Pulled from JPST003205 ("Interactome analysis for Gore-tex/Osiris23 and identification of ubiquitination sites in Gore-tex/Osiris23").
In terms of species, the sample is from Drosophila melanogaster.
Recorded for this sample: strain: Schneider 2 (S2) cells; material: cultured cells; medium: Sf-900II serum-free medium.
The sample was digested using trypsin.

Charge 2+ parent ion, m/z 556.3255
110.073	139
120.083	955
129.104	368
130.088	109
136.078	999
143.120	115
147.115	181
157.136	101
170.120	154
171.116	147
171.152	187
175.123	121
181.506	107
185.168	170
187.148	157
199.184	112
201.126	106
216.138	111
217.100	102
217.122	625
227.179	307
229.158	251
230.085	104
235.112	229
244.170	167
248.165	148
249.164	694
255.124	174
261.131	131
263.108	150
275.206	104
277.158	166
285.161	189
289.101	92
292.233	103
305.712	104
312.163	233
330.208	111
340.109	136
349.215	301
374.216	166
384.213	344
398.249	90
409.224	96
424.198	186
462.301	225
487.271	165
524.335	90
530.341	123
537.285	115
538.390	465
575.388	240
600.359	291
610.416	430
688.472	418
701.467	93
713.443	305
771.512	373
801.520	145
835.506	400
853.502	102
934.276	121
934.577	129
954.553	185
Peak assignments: 147.115: y1 | 248.165: y2 | 349.215: y3 | 462.301: y4 | 575.388: y5 | 688.472: y6 | 835.506: y7 | 277.158: b2 | 424.198: b3 | 537.285: b4 | 129.104: y1-H2O | 130.088: y1-NH3 | 771.512: y7-CH4SO | 934.577: y8-CH4SO | 249.164: a2 | 524.335: prec-CH4SO^2 | 374.216: internal M(ox)LL | 136.078: Imm-Y
Possible identities:
#1 LYM(ox)LLITTK (99%)
Precursor error: +0.5 ppm
Explained intensity: 37%
Cleavages seen: 7 of 8
Source protein: Coatomer subunit delta (deltaCOP, Q9W555)
Organism: Drosophila melanogaster
Neutral mass: 1110.636 Da